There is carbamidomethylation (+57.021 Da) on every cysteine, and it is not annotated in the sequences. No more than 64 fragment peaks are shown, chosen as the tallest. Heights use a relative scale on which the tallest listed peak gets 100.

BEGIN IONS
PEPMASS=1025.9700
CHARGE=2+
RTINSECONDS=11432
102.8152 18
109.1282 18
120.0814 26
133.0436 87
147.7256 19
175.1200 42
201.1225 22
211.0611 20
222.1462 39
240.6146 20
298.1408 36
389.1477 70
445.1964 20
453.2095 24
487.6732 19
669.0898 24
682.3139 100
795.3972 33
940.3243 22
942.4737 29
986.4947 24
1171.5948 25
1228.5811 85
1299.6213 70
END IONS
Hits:
  DICFNTAGTQFLSAAYDR isolated at M+1 90%
Mods: only the fixed ones
Molecular formula: C89H132N24O30S
Share of listed intensity explained: 69%
Protein: Pre-mRNA-processing factor 17 (CDC40, O60508)
Position in protein: 337-354
Fragment ions: {"120.08": "immonium F", "133.04": "immonium C(cam)", "175.12": "y1", "201.12": "a2", "389.15": "b3", "453.21": "y3", "682.31": "y6", "795.40": "y7", "942.47": "y8", "1171.59": "y10", "1228.58": "y11", "1299.62": "y12"}

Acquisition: The sample analysed here came from Homo sapiens. Sample details: material: peripheral blood mononuclear cells; treatment: inflammatory stimulation plus dexamethasone; extract: nuclear proteins; method: Q Exactive LC-MS/MS. Enzymatic digestion was performed using trypsin. The fragments were produced by HCD.